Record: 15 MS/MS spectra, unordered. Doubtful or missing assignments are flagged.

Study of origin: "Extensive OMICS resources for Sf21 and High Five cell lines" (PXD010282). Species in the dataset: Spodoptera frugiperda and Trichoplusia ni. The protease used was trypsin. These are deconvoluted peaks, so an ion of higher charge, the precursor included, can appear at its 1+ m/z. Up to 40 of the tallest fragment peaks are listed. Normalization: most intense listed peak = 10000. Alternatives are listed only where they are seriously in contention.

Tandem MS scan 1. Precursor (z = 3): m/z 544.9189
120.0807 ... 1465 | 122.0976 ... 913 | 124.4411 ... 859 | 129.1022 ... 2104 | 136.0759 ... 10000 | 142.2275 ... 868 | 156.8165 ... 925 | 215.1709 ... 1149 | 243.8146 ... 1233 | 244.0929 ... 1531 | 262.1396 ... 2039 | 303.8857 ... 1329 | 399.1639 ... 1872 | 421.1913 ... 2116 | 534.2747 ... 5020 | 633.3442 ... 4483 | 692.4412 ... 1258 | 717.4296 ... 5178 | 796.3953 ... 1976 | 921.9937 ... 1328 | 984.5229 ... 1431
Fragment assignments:
421.1913  y3
534.2747  y4
633.3442  y5
796.3953  y6
244.0929  b2
129.1022  y1-H2O
136.0759  immonium Y
Proposed peptides: {"NELDMYAYVLNC(cam)K": 0.90}
Precursor error: +1.5 ppm
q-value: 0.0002
Precursor neutral mass: 1631.735 Da

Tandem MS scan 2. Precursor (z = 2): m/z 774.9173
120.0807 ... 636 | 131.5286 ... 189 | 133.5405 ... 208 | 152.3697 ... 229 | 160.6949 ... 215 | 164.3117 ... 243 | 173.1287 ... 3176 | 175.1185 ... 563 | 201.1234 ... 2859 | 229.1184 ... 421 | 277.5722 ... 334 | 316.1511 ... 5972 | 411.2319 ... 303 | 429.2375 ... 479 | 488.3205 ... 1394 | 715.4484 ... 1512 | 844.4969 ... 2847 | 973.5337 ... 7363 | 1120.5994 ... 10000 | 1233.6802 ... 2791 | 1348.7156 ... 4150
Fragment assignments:
175.1185  y1
488.3205  y4
715.4484  y6
844.4969  y7
973.5337  y8
1120.5994  y9
1233.6802  y10
1348.7156  y11
201.1234  b2
316.1511  b3
429.2375  b4
411.2319  b4-H2O
173.1287  a2
229.1184  LD internal
120.0807  immonium F
Proposed peptides: {"SLDLFEENLSILR": 0.99}
Precursor error: +0.3 ppm
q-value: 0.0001
Precursor neutral mass: 1547.820 Da

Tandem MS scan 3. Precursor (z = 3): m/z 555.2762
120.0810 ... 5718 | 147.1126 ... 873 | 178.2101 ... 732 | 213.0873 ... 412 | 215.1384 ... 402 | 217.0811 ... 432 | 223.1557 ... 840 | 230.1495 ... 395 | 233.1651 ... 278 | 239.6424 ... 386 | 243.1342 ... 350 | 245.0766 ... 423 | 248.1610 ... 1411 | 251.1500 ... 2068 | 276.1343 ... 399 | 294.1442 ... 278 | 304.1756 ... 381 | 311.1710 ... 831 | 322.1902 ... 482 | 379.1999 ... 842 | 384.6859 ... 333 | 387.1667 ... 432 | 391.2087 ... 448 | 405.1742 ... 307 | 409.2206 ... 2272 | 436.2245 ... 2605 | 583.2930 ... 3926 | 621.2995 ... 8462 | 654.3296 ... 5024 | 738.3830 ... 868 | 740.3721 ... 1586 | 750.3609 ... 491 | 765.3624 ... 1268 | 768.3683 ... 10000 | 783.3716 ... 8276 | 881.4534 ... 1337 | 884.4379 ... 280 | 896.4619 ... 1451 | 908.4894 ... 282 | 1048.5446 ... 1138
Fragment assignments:
147.1126  y1
248.1610  y2
379.1999  y3
436.2245  y4
583.2930  y5
654.3296  y6
783.3716  y7
896.4619  y8
251.1500  b2
322.1902  b3
409.2206  b4
621.2995  b6
768.3683  b7
384.6859  b7^2
881.4534  b8
230.1495  y2-H2O
765.3624  y7-H2O
304.1756  b3-H2O
391.2087  b4-H2O
750.3609  b7-H2O
223.1557  a2
740.3721  a7
213.0873  PD internal
215.1384  LE-CO internal
243.1342  LE internal
276.1343  AFG internal
120.0810  immonium F
Proposed peptides: {"HLASPDFLEAFGMTK": 0.99}
Precursor error: -0.5 ppm
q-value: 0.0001
Precursor neutral mass: 1662.807 Da

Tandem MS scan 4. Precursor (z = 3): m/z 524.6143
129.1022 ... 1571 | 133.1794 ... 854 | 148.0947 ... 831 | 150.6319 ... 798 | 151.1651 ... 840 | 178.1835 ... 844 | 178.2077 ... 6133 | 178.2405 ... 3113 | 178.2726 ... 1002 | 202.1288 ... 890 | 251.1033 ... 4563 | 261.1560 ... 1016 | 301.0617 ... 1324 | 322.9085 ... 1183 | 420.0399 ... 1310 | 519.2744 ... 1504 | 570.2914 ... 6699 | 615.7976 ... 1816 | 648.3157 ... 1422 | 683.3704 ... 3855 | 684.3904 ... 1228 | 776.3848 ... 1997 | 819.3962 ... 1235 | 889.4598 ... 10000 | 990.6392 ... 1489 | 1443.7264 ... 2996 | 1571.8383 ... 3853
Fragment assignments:
889.4598  y7
1443.7264  y12
570.2914  b5
683.3704  b6
129.1022  y1-H2O
Proposed peptides: {"KPENTILEDKQEK": 0.90}
Precursor error: +0.5 ppm
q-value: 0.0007
Precursor neutral mass: 1570.821 Da

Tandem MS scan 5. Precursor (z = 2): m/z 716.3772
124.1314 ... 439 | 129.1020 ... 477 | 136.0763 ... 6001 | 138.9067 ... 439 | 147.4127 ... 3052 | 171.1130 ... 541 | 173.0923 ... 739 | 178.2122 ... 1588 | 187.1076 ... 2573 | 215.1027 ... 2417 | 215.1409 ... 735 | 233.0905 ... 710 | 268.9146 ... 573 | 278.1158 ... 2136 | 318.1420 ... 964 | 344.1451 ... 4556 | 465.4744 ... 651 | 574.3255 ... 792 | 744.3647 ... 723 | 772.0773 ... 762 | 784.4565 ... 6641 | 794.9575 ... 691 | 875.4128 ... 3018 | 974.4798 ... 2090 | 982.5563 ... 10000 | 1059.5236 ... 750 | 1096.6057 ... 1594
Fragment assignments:
574.3255  y5
784.4565  y7
982.5563  y9
1096.6057  y10
173.0923  b2
129.1020  y1-H2O
318.1420  b3-H2O
278.1158  YN internal
136.0763  immonium Y
Proposed peptides: {"ATYNPTPIAELNK": 0.90}
Precursor error: -0.5 ppm
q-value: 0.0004
Precursor neutral mass: 1430.740 Da

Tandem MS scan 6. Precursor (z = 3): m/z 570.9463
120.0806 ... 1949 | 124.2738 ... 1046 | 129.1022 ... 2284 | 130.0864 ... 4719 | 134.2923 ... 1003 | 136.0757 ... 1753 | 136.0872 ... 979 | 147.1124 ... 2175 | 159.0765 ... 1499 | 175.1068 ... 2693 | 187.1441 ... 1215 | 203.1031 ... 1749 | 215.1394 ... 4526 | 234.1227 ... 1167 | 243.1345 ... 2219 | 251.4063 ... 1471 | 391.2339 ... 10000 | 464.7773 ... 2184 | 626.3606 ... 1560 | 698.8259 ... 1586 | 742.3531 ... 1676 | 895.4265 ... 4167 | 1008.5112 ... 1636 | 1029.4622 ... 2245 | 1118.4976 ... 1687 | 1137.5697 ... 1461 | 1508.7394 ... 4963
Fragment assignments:
147.1124  y1
391.2339  y3
895.4265  y7
1008.5112  y8
1137.5697  y9
1508.7394  y12
203.1031  b2
129.1022  y1-H2O
130.0864  y1-NH3
175.1068  a2
187.1441  TI-CO internal
215.1394  TI internal
243.1345  IE internal
120.0806  immonium F
Proposed peptides: {"TTIEEEITC(cam)KDPFK": 0.45, "TTLEEEITC(cam)KDPFK": 0.45}
These differ only by I and L, which have the same mass.
Precursor neutral mass: 1709.817 Da

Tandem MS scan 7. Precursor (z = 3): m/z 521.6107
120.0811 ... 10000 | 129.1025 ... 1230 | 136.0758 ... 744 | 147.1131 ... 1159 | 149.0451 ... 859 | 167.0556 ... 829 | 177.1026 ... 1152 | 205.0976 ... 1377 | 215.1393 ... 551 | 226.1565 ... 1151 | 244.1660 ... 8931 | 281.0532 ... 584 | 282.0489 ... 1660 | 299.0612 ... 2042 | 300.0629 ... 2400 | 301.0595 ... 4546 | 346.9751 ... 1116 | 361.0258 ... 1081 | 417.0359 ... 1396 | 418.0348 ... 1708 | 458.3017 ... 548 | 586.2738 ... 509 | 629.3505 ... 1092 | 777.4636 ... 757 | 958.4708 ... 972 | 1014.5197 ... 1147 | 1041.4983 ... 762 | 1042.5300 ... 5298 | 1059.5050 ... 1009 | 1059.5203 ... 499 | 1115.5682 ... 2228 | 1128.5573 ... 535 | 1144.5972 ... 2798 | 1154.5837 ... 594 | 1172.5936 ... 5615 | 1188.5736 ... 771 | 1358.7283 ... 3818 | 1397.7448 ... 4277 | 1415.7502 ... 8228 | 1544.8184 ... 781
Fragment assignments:
147.1131  y1
244.1660  y2
458.3017  y4
629.3505  y11^2
1358.7283  y12
1415.7502  y13
205.0976  b2
129.1025  y1-H2O
226.1565  y2-H2O
1397.7448  y13-H2O
958.4708  b9-H2O
1188.5736  b11-H2O
177.1026  a2
215.1393  TL internal
120.0811  immonium F
Proposed peptides: {"FGTGNRETLETIPK": 0.90}
Precursor error: +0.2 ppm
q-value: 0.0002
Precursor neutral mass: 1561.810 Da

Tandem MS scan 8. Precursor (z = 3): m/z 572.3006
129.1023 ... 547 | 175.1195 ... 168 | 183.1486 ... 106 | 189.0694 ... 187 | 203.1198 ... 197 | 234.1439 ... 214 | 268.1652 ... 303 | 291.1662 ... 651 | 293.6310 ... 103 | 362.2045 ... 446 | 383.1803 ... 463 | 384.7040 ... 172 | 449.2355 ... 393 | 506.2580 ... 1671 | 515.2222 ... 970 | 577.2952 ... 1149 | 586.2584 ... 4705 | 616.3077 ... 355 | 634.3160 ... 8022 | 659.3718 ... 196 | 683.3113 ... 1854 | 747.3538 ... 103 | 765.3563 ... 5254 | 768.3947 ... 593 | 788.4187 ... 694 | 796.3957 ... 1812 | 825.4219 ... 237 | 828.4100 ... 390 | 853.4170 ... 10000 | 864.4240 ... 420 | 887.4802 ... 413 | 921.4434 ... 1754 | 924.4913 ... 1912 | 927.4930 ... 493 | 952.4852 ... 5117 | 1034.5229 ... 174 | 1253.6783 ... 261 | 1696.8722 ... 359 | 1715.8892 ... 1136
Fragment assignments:
175.1195  y1
659.3718  y5
788.4187  y6
887.4802  y7
1253.6783  y10
828.4100  b8
927.4930  b9
Proposed peptides: {"(pyro)-QAAAHTHKVEEILER": 0.90}
Precursor error: +0.1 ppm
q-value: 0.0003
Precursor neutral mass: 1713.880 Da

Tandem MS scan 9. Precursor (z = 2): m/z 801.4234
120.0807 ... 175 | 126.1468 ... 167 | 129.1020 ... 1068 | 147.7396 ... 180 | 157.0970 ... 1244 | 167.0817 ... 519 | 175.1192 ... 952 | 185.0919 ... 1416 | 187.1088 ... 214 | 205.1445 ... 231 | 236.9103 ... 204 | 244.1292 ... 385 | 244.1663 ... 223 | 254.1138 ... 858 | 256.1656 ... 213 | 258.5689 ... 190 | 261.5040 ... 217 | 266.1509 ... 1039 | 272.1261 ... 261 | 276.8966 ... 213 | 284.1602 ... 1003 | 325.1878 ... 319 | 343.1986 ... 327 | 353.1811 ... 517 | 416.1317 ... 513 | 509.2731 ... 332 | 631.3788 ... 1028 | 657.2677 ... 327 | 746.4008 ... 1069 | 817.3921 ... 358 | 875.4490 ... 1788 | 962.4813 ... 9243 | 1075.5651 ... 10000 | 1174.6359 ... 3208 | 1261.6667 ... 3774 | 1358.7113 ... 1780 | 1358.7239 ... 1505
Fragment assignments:
175.1192  y1
631.3788  y5
746.4008  y6
875.4490  y7
962.4813  y8
1075.5651  y9
1174.6359  y10
1261.6667  y11
1358.7113  y12
157.0970  b2
244.1292  b3
509.2731  b6-H2O
129.1020  a2
167.0817  SP-H2O internal
185.0919  SP internal
187.1088  VS internal
254.1138  SPS-H2O internal
266.1509  VSP-H2O internal
272.1261  SPS internal
284.1602  VSP internal
Proposed peptides: {"GVSPSVLSEDTELLR": 0.99}
Precursor error: +0.9 ppm
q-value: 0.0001
Precursor neutral mass: 1600.832 Da

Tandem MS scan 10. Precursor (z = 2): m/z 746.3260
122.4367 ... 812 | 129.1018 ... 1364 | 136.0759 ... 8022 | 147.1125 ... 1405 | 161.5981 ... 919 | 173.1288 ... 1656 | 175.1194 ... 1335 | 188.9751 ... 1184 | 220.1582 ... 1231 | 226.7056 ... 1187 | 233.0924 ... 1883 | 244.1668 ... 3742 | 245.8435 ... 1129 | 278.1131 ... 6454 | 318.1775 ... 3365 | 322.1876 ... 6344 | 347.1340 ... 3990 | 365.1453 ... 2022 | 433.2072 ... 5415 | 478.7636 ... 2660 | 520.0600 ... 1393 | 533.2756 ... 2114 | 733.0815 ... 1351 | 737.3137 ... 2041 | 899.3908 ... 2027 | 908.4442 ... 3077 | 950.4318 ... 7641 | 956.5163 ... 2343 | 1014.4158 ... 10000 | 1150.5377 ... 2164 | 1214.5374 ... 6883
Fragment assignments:
175.1194  y1
322.1876  y2
899.3908  y7
1014.4158  y8
1214.5374  y10
278.1131  b2
365.1453  b3
1150.5377  y10-CH4SO
347.1340  b3-H2O
737.3137  parent-H2O^2
136.0759  immonium Y
Proposed peptides: {"YNSIDEM(ox)VSDFR": 0.99}
Precursor error: +1.8 ppm
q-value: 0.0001
Precursor neutral mass: 1490.637 Da

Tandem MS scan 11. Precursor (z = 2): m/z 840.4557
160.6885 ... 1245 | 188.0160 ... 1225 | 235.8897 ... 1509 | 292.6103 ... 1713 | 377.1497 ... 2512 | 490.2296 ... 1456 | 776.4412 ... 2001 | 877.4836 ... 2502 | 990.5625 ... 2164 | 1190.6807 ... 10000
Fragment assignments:
776.4412  y6
877.4836  y7
990.5625  y8
1190.6807  y10
377.1497  b4
490.2296  b5
Proposed peptides: {"TGM(ox)AISLITPYDILR": 0.90}
Precursor error: +0.3 ppm
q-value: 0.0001
Precursor neutral mass: 1678.897 Da

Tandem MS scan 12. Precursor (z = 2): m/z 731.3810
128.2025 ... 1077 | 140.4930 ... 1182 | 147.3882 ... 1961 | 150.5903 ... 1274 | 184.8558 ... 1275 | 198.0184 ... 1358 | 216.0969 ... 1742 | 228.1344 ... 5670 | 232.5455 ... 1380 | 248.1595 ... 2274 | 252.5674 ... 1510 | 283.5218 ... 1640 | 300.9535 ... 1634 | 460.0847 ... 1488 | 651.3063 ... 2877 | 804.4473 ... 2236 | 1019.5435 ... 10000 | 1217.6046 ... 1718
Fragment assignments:
248.1595  y2
804.4473  y7
1019.5435  y9
228.1344  b2
1217.6046  y11-NH3
216.0969  NT internal
Proposed peptides: {"LNNTSQSINLETK": 0.90}
Precursor error: +0.2 ppm
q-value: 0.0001
Precursor neutral mass: 1460.747 Da

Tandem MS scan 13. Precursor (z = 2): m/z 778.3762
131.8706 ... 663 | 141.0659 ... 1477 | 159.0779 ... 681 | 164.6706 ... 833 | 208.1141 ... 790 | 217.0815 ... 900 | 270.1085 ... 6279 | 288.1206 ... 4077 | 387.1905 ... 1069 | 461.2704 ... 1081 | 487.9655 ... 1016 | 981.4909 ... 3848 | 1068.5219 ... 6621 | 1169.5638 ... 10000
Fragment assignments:
461.2704  y4
981.4909  y10
1068.5219  y11
1169.5638  y12
159.0779  b2
288.1206  b3
387.1905  b4
141.0659  b2-H2O
270.1085  b3-H2O
217.0815  SE internal
Proposed peptides: {"ASEVTSSSSASTSVQK": 0.90}
Precursor error: +0.3 ppm
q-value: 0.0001
Precursor neutral mass: 1554.738 Da

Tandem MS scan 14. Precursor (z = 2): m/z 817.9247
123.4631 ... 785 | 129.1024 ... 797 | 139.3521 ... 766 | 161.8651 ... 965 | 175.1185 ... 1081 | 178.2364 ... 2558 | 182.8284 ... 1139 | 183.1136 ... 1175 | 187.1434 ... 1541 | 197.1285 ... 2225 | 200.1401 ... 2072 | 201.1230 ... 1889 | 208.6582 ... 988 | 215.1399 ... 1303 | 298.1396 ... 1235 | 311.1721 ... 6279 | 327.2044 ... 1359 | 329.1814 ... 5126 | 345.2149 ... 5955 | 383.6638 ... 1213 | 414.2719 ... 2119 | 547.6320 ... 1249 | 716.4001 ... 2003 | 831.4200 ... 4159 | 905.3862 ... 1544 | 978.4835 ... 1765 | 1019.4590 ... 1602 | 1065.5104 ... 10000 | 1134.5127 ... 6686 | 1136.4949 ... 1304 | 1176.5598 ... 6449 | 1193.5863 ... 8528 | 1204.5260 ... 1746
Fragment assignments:
345.2149  y3
716.4001  y7
831.4200  y8
978.4835  y9
1065.5104  y10
1193.5863  y11
215.1399  b2
329.1814  b3
129.1024  y1-H2O
327.2044  y3-H2O
1176.5598  y11-NH3
197.1285  b2-H2O
311.1721  b3-H2O
187.1434  a2
183.1136  SL-H2O internal
201.1230  SL internal
Proposed peptides: {"ITNIQSFDSLGNPTK": 0.99}
Precursor error: +2.3 ppm
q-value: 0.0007
Precursor neutral mass: 1633.835 Da

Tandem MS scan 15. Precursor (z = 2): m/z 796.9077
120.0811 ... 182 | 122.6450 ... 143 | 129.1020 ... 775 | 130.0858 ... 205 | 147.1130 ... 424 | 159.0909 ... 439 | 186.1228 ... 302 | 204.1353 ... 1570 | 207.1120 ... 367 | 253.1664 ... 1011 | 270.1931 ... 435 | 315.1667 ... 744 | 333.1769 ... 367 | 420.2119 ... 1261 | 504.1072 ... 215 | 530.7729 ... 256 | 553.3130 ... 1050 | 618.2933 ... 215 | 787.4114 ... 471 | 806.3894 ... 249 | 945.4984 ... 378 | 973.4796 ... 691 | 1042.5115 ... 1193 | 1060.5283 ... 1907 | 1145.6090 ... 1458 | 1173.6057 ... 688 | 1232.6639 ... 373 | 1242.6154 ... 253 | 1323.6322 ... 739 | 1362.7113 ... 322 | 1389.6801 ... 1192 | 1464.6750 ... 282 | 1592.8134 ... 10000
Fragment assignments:
147.1130  y1
204.1353  y2
333.1769  y3
420.2119  y4
806.3894  y7
1323.6322  y12
270.1931  b2
553.3130  b5
787.4114  b7
973.4796  b8
1060.5283  b9
530.7729  b9^2
1173.6057  b10
1389.6801  b12
129.1020  y1-H2O
130.0858  y1-NH3
186.1228  y2-H2O
315.1667  y3-H2O
253.1664  b2-NH3
1042.5115  b9-H2O
1242.6154  b11-H2O
945.4984  a8
1145.6090  a10
1592.8134  parent
120.0811  immonium F
159.0909  immonium W
Proposed peptides: {"IRPADSFWSISEGK": 0.99}
Precursor error: +0.9 ppm
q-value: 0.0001
Precursor neutral mass: 1591.801 Da